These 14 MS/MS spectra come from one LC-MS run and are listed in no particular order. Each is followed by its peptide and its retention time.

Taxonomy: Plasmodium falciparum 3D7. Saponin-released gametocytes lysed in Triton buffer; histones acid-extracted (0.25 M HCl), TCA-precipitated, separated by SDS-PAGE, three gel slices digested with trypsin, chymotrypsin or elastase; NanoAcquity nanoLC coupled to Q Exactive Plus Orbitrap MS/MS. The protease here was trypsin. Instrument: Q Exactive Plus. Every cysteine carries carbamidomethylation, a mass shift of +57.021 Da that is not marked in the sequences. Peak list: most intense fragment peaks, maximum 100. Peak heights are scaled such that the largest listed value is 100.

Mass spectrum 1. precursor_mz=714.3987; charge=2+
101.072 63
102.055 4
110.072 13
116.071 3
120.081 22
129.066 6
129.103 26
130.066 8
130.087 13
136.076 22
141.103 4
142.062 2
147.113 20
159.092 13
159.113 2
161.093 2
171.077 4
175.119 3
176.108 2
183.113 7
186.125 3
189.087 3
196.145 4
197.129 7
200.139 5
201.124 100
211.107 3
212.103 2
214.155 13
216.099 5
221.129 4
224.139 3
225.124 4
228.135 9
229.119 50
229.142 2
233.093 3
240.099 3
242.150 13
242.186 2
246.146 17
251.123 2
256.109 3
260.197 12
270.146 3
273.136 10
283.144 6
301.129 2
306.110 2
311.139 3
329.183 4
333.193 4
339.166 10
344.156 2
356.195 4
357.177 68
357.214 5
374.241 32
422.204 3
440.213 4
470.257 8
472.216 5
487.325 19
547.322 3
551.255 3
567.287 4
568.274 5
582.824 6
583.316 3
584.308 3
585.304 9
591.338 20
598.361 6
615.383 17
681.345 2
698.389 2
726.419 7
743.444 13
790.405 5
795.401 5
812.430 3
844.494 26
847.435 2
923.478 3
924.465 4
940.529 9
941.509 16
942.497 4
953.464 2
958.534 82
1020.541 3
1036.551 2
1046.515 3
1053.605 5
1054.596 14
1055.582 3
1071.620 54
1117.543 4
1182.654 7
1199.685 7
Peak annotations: Imm-Q 101.072, y1-H2O 129.103, y1-NH3 130.087, y1 147.113, IN-CO internal 200.139, a2 201.124, b2-H2O 211.107, LQ-CO internal 214.155, NT internal 216.099, IN internal 228.135, b2 229.119, LQ internal 242.150, y2-H2O 242.186, y2 260.197, a3 329.183, b3-H2O 339.166, NTQ internal 344.156, QIN internal 356.195, b3 357.177, y3-NH3 357.214, y3 374.241, b4 470.257, NTQQ internal 472.216, y4 487.325, b5 584.308, y10-H2O++ 591.338, y5-NH3 598.361, y5 615.383, y6-NH3 726.419, y6 743.444, b7-H2O 795.401, y7 844.494, y8-H2O 940.529, y8-NH3 941.509, y8 958.534, b9-H2O 1036.551, y9-H2O 1053.605, y9-NH3 1054.596, y9 1071.620, y10-NH3 1182.654, y10 1199.685
Best candidate: DLQINTQQINLK
Reliability: very strong
RT: 20.8 min

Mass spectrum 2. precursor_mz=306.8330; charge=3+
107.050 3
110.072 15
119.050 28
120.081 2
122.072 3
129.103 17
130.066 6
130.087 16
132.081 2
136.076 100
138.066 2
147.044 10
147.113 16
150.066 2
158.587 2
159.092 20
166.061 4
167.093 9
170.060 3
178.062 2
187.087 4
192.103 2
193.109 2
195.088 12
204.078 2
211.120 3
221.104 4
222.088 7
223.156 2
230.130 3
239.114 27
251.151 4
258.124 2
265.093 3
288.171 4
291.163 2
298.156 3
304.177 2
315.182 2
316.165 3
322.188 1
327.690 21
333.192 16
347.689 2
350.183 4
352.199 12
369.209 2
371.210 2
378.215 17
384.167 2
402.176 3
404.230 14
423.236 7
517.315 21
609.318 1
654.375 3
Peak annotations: Imm-H 110.072, y1-H2O 129.103, y1-NH3 130.087, Imm-Y 136.076, y1 147.113, y2-NH3++ 158.587, Imm-W 159.092, TH-CO internal 211.120, TH-H2O internal 221.104, HL-CO internal 223.156, AW-CO internal 230.130, TH internal 239.114, HL internal 251.151, AW internal 258.124, y2-H2O 315.182, y2-NH3 316.165, HLA internal 322.188, y5++ 327.690, y2 333.192, THL internal 352.199, y6-H2O++ 369.209, LAW internal 371.210, y6++ 378.215, b3-H2O 384.167, b3 402.176, y3 404.230, THLA internal 423.236, y4 517.315, y5 654.375
Best candidate: YTHLAWK
Reliability: very strong
RT: 12.3 min

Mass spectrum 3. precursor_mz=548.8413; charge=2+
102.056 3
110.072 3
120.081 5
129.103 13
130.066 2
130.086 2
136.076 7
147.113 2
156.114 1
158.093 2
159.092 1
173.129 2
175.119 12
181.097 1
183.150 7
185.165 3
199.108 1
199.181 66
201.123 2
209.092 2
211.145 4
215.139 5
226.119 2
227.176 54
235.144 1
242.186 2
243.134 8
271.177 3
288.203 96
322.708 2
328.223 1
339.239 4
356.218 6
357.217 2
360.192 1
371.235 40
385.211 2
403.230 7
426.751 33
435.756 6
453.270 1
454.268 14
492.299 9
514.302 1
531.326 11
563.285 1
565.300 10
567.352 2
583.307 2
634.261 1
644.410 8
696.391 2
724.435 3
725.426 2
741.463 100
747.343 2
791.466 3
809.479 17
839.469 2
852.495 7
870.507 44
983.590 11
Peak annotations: Imm-E 102.056, y1-NH3 158.093, y1 175.119, PL-CO internal 183.150, a2 199.181, PL internal 211.145, LE-CO internal 215.139, b2 227.176, LK internal 242.186, LE internal 243.134, y2-NH3 271.177, y2 288.203, y5++ 322.708, a3 328.223, PLK internal 339.239, b3 356.218, y6++ 371.235, y3 403.230, y7-H2O++ 426.751, y7++ 435.756, b4 453.270, PLKD internal 454.268, y8++ 492.299, y4-NH3 514.302, y4 531.326, PLKDL internal 567.352, y5 644.410, y6-NH3 724.435, y6 741.463, b7-H2O 791.466, b7 809.479, y7-H2O 852.495, y7 870.507, y8 983.590
Best candidate: ILEPLKDLR
Reliability: very strong
RT: 18.1 min

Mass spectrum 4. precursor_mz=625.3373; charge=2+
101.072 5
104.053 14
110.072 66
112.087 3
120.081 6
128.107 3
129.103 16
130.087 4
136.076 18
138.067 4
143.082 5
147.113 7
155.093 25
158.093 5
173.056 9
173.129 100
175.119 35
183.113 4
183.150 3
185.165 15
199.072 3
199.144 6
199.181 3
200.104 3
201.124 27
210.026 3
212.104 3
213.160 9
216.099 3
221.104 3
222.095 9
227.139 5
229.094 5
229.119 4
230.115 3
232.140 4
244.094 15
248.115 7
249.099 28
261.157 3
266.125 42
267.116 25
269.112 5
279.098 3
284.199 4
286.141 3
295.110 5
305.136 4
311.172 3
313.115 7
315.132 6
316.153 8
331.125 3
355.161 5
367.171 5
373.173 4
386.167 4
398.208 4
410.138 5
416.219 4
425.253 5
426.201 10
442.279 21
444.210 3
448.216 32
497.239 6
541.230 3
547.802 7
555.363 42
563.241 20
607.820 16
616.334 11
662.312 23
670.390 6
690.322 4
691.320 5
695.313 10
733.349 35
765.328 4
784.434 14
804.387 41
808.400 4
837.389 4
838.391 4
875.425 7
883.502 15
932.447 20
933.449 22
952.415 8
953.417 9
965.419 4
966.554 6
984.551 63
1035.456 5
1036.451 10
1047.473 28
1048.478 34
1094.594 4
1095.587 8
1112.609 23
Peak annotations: Imm-Q 101.072, Imm-H 110.072, Imm-R-NH3 112.087, y1-NH3 158.093, y1 175.119, y2 232.140, b2-H2O 248.115, b2-NH3 249.099, b2 266.125, b3 367.171, y4-NH3 425.253, y4 442.279, y10-H2O++ 547.802, y5 555.363, precursor-H2O++ 616.334, y6 670.390, b6 695.313, y7 784.434, b7 808.400, y8 883.502, y9 984.551, y10-H2O 1094.594, y10-NH3 1095.587, y10 1112.609
Best candidate: HQTVNDLPIGR
Reliability: very strong
Probable co-eluting peptide: SLDGAAAVDSADR [z=2] - b2 201.124, b3 316.153, b4 373.173, b5 444.210, y4 448.216, y5 563.241, y6 662.312, y7 733.349, y8 804.387, y9 875.425, y10 932.447, y11 1047.473
RT: 13.6 min

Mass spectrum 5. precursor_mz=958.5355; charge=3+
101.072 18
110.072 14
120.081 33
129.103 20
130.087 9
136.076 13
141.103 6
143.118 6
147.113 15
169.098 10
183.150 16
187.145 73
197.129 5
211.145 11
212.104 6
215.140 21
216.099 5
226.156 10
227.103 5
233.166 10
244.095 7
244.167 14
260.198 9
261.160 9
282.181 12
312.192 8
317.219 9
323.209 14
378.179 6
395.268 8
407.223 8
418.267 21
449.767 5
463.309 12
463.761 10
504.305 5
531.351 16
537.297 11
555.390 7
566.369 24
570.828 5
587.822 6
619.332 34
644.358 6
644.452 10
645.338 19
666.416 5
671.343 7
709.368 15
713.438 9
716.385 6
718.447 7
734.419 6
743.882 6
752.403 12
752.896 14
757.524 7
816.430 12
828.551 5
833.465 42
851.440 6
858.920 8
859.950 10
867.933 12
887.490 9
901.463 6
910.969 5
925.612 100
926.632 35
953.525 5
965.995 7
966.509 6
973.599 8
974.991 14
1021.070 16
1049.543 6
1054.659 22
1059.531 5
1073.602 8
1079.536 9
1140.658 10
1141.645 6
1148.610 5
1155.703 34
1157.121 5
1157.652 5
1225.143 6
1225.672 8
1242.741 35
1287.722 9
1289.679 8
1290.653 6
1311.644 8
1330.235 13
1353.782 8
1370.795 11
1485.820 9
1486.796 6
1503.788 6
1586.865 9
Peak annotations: Imm-Q 101.072, Imm-H 110.072, Imm-F 120.081, y1-H2O 129.103, y1-NH3 130.087, PA-CO internal 141.103, y1 147.113, PA internal 169.098, LP-CO internal 183.150, a2 187.145, b2-H2O 197.129, LP internal 211.145, b2 215.140, QS internal 216.099, EP internal 227.103, LF-CO internal 233.166, DQ internal 244.095, y2 260.198, LF internal 261.160, PAL internal 282.181, b3 312.192, y3 317.219, PALL internal 395.268, y4 418.267, y9++ 463.309, PIHR internal 504.305, y5 531.351, b10++ 570.828, PIHRD internal 619.332, b11++ 644.358, PPLFTD internal 671.343, PIHRDP internal 716.385, b13-NH3++ 743.882, b13++ 752.403, y7 757.524, b14++ 816.430, y8 828.551, b7 833.465, b15-NH3++ 851.440, b15++ 859.950, b16-H2O++ 901.463, y9 925.612, b17-H2O++ 965.995, b17++ 974.991, y19++ 1021.070, y10 1054.659, b10 1140.658, y11 1155.703, y12 1242.741, b11 1287.722, y24++ 1330.235, y13-NH3 1353.782, y13 1370.795, y14 1485.820, b13 1503.788, y15 1586.865
Best candidate: TLPIHRDPPLFTDQSTEPALLITGIK
Reliability: very strong
RT: 21.7 min

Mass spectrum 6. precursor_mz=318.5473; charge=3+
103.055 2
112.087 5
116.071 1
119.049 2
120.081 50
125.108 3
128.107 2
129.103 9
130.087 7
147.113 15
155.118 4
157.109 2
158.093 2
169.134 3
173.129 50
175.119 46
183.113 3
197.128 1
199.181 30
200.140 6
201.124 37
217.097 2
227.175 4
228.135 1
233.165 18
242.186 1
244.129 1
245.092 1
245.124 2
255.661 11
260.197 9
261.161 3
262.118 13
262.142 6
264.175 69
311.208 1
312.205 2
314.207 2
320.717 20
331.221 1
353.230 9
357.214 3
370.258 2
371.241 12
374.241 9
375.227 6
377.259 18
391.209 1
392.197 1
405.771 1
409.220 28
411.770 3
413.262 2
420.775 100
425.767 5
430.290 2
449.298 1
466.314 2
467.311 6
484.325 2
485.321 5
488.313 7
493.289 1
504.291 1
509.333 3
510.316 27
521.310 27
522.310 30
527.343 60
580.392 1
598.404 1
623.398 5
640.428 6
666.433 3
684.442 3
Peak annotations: Imm-R-NH3 112.087, y1-H2O 157.109, y1-NH3 158.093, PV-CO internal 169.134, a2 173.129, y1 175.119, b2-H2O 183.113, PV internal 197.128, LI-CO internal 199.181, b2 201.124, LI internal 227.175, y4-NH3++ 255.661, y4++ 264.175, y5-NH3++ 312.205, b3 314.207, y5++ 320.717, y2 331.221, PVR internal 353.230, y6++ 377.259, y7-H2O++ 411.770, y3-NH3 413.262, y7++ 420.775, y3 430.290, IPVR internal 466.314, y4-H2O 509.333, y4-NH3 510.316, y4 527.343, y5-NH3 623.398, y5 640.428
Best candidate: LSLIPVRR
Reliability: very strong
RT: 16.1 min

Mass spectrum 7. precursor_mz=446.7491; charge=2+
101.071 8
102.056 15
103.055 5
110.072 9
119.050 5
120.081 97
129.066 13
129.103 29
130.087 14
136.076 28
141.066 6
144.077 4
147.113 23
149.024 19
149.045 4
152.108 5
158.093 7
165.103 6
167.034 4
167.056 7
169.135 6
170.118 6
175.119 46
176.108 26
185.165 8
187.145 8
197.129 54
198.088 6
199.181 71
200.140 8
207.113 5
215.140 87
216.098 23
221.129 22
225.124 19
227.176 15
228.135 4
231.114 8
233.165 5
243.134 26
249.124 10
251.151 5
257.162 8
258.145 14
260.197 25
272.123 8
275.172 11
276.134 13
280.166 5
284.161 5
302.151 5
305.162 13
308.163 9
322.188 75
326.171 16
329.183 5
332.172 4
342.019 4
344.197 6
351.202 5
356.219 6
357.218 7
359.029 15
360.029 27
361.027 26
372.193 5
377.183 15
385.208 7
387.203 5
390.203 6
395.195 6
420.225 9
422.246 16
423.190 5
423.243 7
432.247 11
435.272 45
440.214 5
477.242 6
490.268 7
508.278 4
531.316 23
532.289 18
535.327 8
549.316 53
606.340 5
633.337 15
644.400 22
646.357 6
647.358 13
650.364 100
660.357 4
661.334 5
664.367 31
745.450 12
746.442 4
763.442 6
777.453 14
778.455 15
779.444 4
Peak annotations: a1 102.056, Imm-F 120.081, y1-NH3 158.093, y1 175.119, TN-H2O internal 198.088, NI-CO internal 200.140, a2 215.140, TN internal 216.098, b2-H2O 225.124, NI internal 228.135, b2 243.134, y2-NH3 305.162, y2 322.188, b3-H2O 326.171, LTN internal 329.183, y3 435.272, b4-H2O 440.214, y4-NH3 532.289, y4 549.316, y5-NH3 633.337, y5 650.364, y6 763.442
Best candidate: ELTNIFR
Reliability: very strong
RT: 19.6 min

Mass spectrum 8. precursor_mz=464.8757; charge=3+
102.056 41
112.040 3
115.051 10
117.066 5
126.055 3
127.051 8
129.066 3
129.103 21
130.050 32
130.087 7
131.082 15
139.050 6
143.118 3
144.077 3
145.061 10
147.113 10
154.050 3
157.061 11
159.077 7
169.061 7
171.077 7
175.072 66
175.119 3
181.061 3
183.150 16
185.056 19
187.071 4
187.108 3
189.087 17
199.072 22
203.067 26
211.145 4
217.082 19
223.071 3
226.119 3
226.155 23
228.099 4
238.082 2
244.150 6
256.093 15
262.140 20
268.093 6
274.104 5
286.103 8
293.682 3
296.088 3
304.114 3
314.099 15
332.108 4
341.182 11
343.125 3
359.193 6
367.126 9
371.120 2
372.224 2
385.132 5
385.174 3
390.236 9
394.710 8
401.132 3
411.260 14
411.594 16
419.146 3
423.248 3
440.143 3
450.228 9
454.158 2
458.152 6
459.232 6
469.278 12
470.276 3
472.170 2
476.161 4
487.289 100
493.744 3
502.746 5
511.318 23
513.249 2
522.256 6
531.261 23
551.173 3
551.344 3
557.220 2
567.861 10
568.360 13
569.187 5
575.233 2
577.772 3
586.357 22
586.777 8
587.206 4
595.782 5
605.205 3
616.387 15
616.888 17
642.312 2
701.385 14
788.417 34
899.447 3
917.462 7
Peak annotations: Imm-E 102.056, GS-CO internal 117.066, GS-H2O internal 127.051, y1-H2O 129.103, y1-NH3 130.087, GS internal 145.061, y1 147.113, EG-CO internal 159.077, EG-H2O internal 169.061, a2 175.072, b2-H2O 185.056, EG internal 187.071, y3-NH3++ 187.108, SE-CO internal 189.087, SE-H2O internal 199.072, b2 203.067, SE internal 217.082, PK internal 226.155, y4++ 244.150, SEG-H2O internal 256.093, y2 262.140, SEG internal 274.104, y5++ 293.682, a3 304.114, b3-H2O 314.099, b3 332.108, PKD internal 341.182, b4-H2O 371.120, y3-H2O 372.224, y3 390.236, y7++ 394.710, y8-H2O++ 450.228, b5-H2O 458.152, y8++ 459.232, y4-H2O 469.278, b5 476.161, y4 487.289, y9-H2O++ 493.744, y9++ 502.746, y10-H2O++ 522.256, y10++ 531.261, y5 586.357, y11-H2O++ 586.777, y11++ 595.782, b6 605.205, y6 701.385, y7 788.417, y8-H2O 899.447, y8 917.462
Best candidate: DSEGSESDVPKDK
Reliability: very strong
RT: 6.9 min

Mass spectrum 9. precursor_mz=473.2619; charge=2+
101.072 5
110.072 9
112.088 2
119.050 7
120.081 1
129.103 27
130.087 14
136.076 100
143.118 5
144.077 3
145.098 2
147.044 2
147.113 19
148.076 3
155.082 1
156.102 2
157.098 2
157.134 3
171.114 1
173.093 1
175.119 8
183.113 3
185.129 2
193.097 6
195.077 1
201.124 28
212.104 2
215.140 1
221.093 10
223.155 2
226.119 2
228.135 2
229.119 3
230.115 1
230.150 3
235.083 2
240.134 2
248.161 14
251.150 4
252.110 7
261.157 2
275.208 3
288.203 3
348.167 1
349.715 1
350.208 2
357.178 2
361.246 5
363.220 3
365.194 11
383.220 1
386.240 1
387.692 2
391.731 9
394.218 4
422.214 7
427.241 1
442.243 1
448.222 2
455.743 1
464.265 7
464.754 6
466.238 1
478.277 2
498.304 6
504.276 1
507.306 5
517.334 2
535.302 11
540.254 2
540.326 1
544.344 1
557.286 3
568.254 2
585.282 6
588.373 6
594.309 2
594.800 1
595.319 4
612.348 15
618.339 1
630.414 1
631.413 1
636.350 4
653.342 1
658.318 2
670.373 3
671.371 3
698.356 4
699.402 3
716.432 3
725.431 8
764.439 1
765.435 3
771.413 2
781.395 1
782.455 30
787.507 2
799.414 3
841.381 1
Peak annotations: Imm-H 110.072, y1-H2O 129.103, y1-NH3 130.087, Imm-Y 136.076, GI-CO internal 143.118, y1 147.113, GI internal 171.114, a2 193.097, IT internal 215.140, b2 221.093, HI-CO internal 223.155, IN internal 228.135, y2-H2O 230.150, y2 248.161, HI internal 251.150, NH internal 252.110, y3 361.246, y6++ 363.220, INH internal 365.194, y7-NH3++ 383.220, y7++ 391.731, GINH internal 422.214, b4 448.222, precursor-NH3++ 464.754, INHI internal 478.277, y4 498.304, a5 557.286, b5-NH3 568.254, b5 585.282, y5-NH3 595.319, y5 612.348, y6 725.431, y7-H2O 764.439, y7-NH3 765.435, a7 771.413, b7-H2O 781.395, y7 782.455, b7 799.414
Best candidate: YGINHITK
Reliability: very strong
RT: 10.1 min

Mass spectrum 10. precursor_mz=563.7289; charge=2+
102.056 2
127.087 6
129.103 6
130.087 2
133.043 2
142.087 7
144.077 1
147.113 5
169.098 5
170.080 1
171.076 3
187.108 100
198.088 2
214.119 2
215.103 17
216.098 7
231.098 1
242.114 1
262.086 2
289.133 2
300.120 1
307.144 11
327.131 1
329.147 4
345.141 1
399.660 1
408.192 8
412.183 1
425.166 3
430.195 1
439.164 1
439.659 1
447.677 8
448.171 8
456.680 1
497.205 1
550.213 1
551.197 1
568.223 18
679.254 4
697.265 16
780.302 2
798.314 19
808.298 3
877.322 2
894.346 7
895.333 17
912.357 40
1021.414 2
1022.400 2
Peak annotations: Imm-E 102.056, y1-H2O 129.103, y1-NH3 130.087, Imm-C(cam) 133.043, y1 147.113, a2 187.108, NT-H2O internal 198.088, VN internal 214.119, b2 215.103, NT internal 216.098, TE internal 231.098, CT internal 262.086, y2-H2O 289.133, y2 307.144, NTE-H2O internal 327.131, b3 329.147, NTE internal 345.141, y6++ 399.660, y3 408.192, b4-H2O 412.183, b4 430.195, y7-H2O++ 447.677, y7-NH3++ 448.171, y7++ 456.680, y4-H2O 550.213, y4-NH3 551.197, y4 568.223, y5-H2O 679.254, y5 697.265, y6-H2O 780.302, y6 798.314, y7-H2O 894.346, y7-NH3 895.333, y7 912.357
Best candidate: DVNTECTCK
Reliability: very strong
RT: 6.9 min

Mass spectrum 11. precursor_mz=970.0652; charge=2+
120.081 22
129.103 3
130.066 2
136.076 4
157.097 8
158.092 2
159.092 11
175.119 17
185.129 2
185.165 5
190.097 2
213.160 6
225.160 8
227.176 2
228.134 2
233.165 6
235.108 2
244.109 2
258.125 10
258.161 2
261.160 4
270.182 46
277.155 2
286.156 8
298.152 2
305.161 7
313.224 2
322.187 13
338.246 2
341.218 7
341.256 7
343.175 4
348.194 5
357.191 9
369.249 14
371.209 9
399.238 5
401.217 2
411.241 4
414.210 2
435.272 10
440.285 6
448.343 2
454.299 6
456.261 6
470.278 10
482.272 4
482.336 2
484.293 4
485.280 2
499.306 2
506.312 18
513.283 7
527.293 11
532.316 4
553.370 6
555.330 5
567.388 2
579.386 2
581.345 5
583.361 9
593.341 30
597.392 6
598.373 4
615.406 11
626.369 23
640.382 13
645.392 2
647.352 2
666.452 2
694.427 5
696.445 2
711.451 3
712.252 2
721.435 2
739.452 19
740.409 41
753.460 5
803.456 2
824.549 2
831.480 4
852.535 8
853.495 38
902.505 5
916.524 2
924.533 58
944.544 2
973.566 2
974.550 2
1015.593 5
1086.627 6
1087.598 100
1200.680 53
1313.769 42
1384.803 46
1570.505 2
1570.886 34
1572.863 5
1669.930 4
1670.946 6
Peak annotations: Imm-F 120.081, a2 129.103, Imm-Y 136.076, b2 157.097, y1-NH3 158.092, Imm-W 159.092, y1 175.119, AL internal 185.129, VI-CO internal 185.165, VI internal 213.160, LL internal 227.176, LF-CO internal 233.165, YA internal 235.108, WA internal 258.125, VW-CO internal 258.161, LF internal 261.160, b3 270.182, LY internal 277.155, VW internal 286.156, y2-NH3 305.161, y2 322.187, a4 341.256, LYA internal 348.194, VWA internal 357.191, b4 369.249, WAL internal 371.209, IVW internal 399.238, y3 435.272, IVWA internal 470.278, WALL internal 484.293, y4 506.312, b5 555.330, y5 593.341, a6 598.373, b6 626.369, b7-H2O 721.435, b7 739.452, y6 740.409, b8 852.535, y7 853.495, y8 924.533, b9 1015.593, b10 1086.627, y9 1087.598, y10 1200.680, y11 1313.769, y12 1384.803, y13 1570.886
Best candidate: GVIVWALLYALFSAIFR
Reliability: very strong
RT: 24.1 min

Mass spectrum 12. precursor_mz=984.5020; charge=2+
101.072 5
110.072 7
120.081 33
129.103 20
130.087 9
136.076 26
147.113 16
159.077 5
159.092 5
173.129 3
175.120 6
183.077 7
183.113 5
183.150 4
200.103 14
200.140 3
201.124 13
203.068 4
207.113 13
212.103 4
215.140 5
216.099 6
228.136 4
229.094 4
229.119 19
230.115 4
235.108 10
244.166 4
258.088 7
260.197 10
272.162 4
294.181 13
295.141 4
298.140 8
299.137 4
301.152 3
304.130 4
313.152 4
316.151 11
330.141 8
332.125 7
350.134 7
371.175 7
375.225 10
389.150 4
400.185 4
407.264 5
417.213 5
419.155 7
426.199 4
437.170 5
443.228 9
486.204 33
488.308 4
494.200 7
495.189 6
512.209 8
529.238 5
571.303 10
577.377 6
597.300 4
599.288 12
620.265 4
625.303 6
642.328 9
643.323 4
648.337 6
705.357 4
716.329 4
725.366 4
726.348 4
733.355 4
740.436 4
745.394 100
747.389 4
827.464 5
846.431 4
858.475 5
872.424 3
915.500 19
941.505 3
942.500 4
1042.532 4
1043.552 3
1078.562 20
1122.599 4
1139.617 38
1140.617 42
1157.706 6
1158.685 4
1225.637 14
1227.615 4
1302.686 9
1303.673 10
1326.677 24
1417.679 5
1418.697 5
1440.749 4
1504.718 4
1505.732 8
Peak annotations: Imm-Q 101.072, Imm-F 120.081, y1-H2O 129.103, y1-NH3 130.087, Imm-Y 136.076, y1 147.113, b2-NH3 183.077, b2 200.103, TGG internal 216.099, GGN internal 229.094, y2 260.197, b3 301.152, TGGN internal 330.141, IPC internal 371.175, y3 375.225, CID internal 389.150, PCID internal 486.204, y4 488.308, b6-NH3 512.209, b6 529.238, PCIDI internal 599.288, b7 642.328, y5 648.337, b8-H2O 725.366, b8-NH3 726.348, y6 745.394, y7 858.475, b9-H2O 872.424, y8 915.500, y9 1078.562, y10 1225.637, y11 1326.677
Best candidate: AQTGGNITFYGIPCIDIK
Reliability: very strong
RT: 22.4 min

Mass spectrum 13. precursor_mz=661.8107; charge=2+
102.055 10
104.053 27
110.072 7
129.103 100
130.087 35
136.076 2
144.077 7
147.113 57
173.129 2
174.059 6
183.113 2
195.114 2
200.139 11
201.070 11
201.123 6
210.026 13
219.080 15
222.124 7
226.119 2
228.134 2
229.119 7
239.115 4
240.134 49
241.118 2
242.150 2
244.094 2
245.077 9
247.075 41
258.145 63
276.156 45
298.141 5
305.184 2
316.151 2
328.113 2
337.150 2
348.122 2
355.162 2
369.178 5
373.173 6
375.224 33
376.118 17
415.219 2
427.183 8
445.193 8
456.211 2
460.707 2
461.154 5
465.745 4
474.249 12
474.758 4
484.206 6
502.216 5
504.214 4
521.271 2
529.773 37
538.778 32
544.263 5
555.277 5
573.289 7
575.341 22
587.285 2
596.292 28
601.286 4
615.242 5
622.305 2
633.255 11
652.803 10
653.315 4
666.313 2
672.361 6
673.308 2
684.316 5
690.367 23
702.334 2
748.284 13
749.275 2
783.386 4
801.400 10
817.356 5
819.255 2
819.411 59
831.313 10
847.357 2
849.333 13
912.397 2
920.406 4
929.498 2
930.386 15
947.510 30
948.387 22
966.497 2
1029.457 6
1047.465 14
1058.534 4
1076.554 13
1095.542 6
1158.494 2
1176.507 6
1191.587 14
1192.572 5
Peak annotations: Imm-E 102.055, Imm-M 104.053, y1-H2O 129.103, y1-NH3 130.087, y1 147.113, TV-CO internal 173.129, TV-H2O internal 183.113, TV internal 201.123, a2 219.080, VE internal 229.119, DE internal 245.077, b2 247.075, y2-H2O 258.145, y2 276.156, DTV-H2O internal 298.141, DTV internal 316.151, a3 348.122, DEK-H2O internal 355.162, DEK internal 373.173, y3 375.224, b3 376.118, DTVV internal 415.219, EDTV internal 445.193, y8-NH3++ 465.745, DEKE internal 502.216, b4 504.214, y9-H2O++ 529.773, y9++ 538.778, y5 575.341, y10-H2O++ 587.285, y10++ 596.292, b5-H2O 615.242, b5 633.255, precursor-H2O++ 652.803, y6-H2O 672.361, y6 690.367, b6 748.284, y7-H2O 801.400, y7 819.411, b7-H2O 831.313, b7 849.333, y8-H2O 929.498, b8-H2O 930.386, y8 947.510, b9-H2O 1029.457, b9 1047.465, y9-H2O 1058.534, y9 1076.554, b10-H2O 1158.494, b10 1176.507, y10 1191.587
Best candidate: MDEKEDTVVEK
Reliability: very strong
RT: 9.2 min

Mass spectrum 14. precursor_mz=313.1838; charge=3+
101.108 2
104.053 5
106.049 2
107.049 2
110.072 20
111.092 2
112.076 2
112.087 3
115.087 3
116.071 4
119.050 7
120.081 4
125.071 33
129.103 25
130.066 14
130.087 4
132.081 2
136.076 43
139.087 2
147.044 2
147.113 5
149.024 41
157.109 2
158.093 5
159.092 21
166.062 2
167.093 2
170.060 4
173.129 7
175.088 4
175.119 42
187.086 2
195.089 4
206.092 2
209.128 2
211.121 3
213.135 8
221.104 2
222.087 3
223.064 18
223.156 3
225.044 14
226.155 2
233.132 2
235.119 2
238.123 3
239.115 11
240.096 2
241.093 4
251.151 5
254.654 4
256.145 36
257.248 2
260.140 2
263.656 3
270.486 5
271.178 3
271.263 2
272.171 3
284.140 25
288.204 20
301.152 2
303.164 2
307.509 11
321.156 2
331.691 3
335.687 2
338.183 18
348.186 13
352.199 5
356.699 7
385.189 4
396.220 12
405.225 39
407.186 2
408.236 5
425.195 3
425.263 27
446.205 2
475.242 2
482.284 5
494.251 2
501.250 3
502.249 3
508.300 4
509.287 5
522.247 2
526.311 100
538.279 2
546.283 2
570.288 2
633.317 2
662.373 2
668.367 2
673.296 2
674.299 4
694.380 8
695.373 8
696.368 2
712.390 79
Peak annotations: a1 101.108, Imm-H 110.072, Imm-R-NH3 112.087, y1-H2O 157.109, y1-NH3 158.093, Imm-W 159.092, y1 175.119, b2-NH3 209.128, TH-CO internal 211.121, y3++ 213.135, TH-H2O internal 221.104, HI-CO internal 223.156, b2 226.155, TH internal 239.115, HI internal 251.151, y4-H2O++ 254.654, PW-CO internal 256.145, y4++ 263.656, y6+++ 270.486, y2-NH3 271.178, PW internal 284.140, y2 288.204, precursor-NH3+++ 307.509, y5-NH3++ 348.186, THI internal 352.199, y5++ 356.699, PWT internal 385.189, y6-H2O++ 396.220, y6++ 405.225, WTH-H2O internal 407.186, y3-NH3 408.236, WTH internal 425.195, y3 425.263, y4-H2O 508.300, y4-NH3 509.287, PWTH internal 522.247, y4 526.311, WTHI internal 538.279, b5-NH3 633.317, y5-H2O 694.380, y5 712.390
Best candidate: KPWTHIR
Reliability: very strong
RT: 7.2 min